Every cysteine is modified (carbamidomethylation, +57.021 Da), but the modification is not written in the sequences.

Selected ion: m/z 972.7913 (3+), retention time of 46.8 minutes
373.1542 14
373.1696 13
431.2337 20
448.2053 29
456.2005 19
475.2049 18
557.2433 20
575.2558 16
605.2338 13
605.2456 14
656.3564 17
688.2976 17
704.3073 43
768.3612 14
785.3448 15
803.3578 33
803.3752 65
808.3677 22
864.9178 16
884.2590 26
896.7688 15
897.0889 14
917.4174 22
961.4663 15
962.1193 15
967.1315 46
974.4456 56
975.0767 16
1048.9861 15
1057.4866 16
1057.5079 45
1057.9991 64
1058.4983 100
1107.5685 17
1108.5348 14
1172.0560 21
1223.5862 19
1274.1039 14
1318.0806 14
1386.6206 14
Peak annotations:
803.38 → b8
967.13 → precursor-NH3+++
1057.51 → y19++
704.31 → b7
431.23 → y3
456.20 → b5-H2O
575.26 → b6
1048.99 → y19-NH3++
373.17 → b4
Proposed peptides: {"VEGSTTEVPEGLQLHTVGCGTAFDFHK": 0.60}

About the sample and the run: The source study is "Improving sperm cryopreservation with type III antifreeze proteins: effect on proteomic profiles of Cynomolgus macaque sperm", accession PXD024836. Sample conditions: organism: Macaca fascicularis; material: sperm. The proteins were cleaved with trypsin. The instrument in this experiment was timsTOF Pro.